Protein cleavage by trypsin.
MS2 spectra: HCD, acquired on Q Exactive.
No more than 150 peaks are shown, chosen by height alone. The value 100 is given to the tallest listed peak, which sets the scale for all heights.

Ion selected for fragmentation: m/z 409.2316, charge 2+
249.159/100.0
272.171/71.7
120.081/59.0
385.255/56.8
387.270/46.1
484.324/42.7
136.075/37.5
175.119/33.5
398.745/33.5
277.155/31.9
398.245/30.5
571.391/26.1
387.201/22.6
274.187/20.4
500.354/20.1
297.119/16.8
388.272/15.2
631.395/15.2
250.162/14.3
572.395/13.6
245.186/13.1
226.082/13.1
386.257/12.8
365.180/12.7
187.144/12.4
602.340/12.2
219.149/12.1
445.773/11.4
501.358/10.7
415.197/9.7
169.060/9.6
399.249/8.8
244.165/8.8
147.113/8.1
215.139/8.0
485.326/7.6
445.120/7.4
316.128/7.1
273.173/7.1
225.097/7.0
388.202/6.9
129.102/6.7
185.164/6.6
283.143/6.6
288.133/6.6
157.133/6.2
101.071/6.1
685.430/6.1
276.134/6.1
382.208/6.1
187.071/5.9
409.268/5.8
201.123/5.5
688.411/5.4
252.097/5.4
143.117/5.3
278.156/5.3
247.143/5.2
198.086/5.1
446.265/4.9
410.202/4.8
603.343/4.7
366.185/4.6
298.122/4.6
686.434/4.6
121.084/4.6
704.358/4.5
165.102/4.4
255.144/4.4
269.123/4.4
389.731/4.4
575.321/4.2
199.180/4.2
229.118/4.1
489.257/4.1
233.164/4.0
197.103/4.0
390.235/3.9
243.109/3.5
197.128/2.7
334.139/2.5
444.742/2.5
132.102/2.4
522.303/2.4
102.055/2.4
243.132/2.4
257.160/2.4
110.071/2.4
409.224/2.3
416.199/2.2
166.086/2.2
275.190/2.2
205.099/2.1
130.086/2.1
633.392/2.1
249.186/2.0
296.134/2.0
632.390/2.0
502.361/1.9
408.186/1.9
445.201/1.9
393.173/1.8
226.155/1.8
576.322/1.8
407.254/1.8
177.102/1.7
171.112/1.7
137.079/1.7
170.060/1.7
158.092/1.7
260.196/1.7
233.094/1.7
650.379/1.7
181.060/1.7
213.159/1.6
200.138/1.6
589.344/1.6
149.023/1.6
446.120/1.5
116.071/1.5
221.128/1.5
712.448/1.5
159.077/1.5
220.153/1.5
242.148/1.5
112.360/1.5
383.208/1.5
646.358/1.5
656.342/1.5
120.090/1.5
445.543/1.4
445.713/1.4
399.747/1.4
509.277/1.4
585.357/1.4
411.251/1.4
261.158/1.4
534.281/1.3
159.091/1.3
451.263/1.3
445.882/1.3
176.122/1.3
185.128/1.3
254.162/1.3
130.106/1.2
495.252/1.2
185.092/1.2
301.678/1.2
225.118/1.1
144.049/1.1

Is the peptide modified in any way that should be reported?
No, nothing to report.

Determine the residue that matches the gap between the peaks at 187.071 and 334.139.
The gap equals 147.068 and corresponds to phenylalanine (F), which has a residue mass of 147.068.

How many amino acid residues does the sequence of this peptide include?
Length: 7 residues.

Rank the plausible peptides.
EGFVIPR (prob. 0.99)

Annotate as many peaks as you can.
{"102.06": "a1", "120.08": "immonium F", "121.08": "immonium F M+1", "158.09": "y1-NH3", "159.08": "a2", "169.06": "b2-H2O", "175.12": "y1", "176.12": "y1 M+1", "187.07": "b2", "254.16": "y2-H2O", "255.14": "y2-NH3", "272.17": "y2", "273.17": "y2 M+1", "316.13": "b3-H2O", "334.14": "b3", "385.26": "y3", "386.26": "y3 M+1", "415.20": "b4-H2O", "416.20": "b4-H2O M+1", "484.32": "y4", "485.33": "y4 M+1", "631.40": "y5", "688.41": "y6"}

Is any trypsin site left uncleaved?
No, none.

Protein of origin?
Nicotinamide phosphoribosyltransferase (NAMPT, P43490), residues 121 to 127.

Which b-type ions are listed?
b2 and b3.